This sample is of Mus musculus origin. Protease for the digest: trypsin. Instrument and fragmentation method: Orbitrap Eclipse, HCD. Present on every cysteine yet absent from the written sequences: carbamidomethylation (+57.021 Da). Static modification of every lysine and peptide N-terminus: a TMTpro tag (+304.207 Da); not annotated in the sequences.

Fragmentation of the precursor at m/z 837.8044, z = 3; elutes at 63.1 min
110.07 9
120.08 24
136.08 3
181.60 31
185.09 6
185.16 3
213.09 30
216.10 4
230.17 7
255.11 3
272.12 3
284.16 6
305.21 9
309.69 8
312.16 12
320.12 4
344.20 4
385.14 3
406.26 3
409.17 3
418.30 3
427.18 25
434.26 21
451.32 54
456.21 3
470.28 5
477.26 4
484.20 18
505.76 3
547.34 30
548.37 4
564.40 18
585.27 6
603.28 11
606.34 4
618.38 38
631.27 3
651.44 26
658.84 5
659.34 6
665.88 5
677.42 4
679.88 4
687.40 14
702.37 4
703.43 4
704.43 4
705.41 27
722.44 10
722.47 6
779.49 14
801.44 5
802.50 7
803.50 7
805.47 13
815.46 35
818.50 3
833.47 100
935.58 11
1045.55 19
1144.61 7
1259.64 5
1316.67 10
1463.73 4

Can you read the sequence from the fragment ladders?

The neutral mass calculated from the precursor m/z 837.8044 and charge 3+ is 2510.391 Da.

y series read C-terminus first; origin at water plus a proton (19.018):
y1 451.32: +432.30 = K(+304.21)
y2 564.40: +113.08 = L/I
y3 651.44: +87.04 = S
y4 722.47: +71.03 = A
y5 779.49: +57.02 = G
y? 935.58: +156.09 = a gap that could be R, or G + V
Last y ion to MH+: 1575.82 = an unassigned stretch

b series read N-terminus first; origin at a proton (1.007):
b1 434.26: +433.25 = E with the terminal +304.21
b2 547.34: +113.08 = L/I
b3 618.38: +71.04 = A
b4 705.41: +87.03 = S
b5 833.47: +128.06 = Q
b7 1045.55: +212.08 = a gap that could be D + P
b8 1144.61: +99.06 = V
b9 1259.64: +115.03 = D
b10 1316.67: +57.03 = G
b11 1463.73: +147.06 = F

Joining the ladders at b 1463.73 and y 935.58: 113.10 = L/I

That gives ELASQ(212.08 Da)VDGFL(156.09 Da)GASLK; these steps do not settle the rest. Leu and Ile weigh the same, so both are written L.

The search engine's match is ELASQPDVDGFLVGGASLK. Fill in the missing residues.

- PD: calculated 212.080, observed 212.08
- VG: calculated 156.090, observed 156.09
The whole peptide comes to 2510.388 Da, against 2510.391 measured.

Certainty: confident, 99%
Peaks accounted for: 120.08 = F immonium; 185.09 = internal PD-CO; 213.09 = internal PD; 216.10 = internal SQ; 272.12 = internal VDG; 305.21 = tag ion; 312.16 = internal PDV; 320.12 = internal DGF; 406.26 = a(1); 427.18 = internal PDVD; 434.26 = b(1); 451.32 = y(1); 484.20 = internal PDVDG; 547.34 = b(2); 564.40 = y(2); 618.38 = b(3); 631.27 = internal PDVDGF; 651.44 = y(3); 677.42 = a(4); 687.40 = b(4)-H2O; 705.41 = b(4); 722.47 = y(4); 779.49 = y(5); 805.47 = a(5); 815.46 = b(5)-H2O; 818.50 = y(6)-H2O; 833.47 = b(5); 935.58 = y(7); 1045.55 = b(7); 1144.61 = b(8); 1259.64 = b(9); 1316.67 = b(10); 1463.73 = b(11)